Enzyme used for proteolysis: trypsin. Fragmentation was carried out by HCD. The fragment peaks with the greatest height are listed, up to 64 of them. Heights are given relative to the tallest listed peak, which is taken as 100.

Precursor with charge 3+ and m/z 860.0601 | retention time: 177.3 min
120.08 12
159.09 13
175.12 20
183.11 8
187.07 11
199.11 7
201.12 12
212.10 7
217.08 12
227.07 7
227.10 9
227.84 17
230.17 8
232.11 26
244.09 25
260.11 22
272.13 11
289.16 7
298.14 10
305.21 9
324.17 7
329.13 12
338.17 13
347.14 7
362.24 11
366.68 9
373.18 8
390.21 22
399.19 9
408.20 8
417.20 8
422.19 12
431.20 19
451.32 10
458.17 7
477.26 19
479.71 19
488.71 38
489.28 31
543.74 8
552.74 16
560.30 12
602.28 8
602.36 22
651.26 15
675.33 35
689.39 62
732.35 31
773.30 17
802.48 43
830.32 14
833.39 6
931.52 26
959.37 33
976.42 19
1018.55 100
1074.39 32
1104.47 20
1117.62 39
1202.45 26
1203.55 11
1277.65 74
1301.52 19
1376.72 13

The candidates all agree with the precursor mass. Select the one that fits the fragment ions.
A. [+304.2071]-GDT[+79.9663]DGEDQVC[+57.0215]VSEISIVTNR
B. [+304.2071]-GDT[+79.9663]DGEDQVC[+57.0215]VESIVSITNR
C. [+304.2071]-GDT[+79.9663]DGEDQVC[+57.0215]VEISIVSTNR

A, i.e. [+304.2071]-GDT[+79.9663]DGEDQVC[+57.0215]VSEISIVTNR. Tally of matched b and y ions: 20 for A, 17 for B and 16 for C.

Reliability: near certain
Fragment annotation: 175.12 is y1; 183.11 is int. IS-H2O; 187.07 is int. GE; 201.12 is int. IS; 217.08 is int. SE; 232.11 is int. VC[+57.0215]-CO; 244.09 is int. DQ; 260.11 is int. VC[+57.0215]; 272.13 is y2-NH3; 289.16 is y2; 305.21 is tag ion; 329.13 is int. C[+57.0215]VS-H2O; 347.14 is int. C[+57.0215]VS; 362.24 is b1; 373.18 is y3-NH3; 390.21 is y3; 417.20 is int. SEIS; 477.26 is b2; 489.28 is y4; 560.30 is b3-H3PO4; 602.36 is y5; 675.33 is b4-H3PO4; 689.39 is y6; 732.35 is b5-H3PO4; 773.30 is b4; 802.48 is y7; 830.32 is b5; 931.52 is y8; 959.37 is b6; 976.42 is b7-H3PO4; 1018.55 is y9; 1074.39 is b7; 1104.47 is b8-H3PO4; 1117.62 is y10; 1202.45 is b8; 1203.55 is b9-H3PO4; 1277.65 is y11; 1301.52 is b9; 1376.72 is y12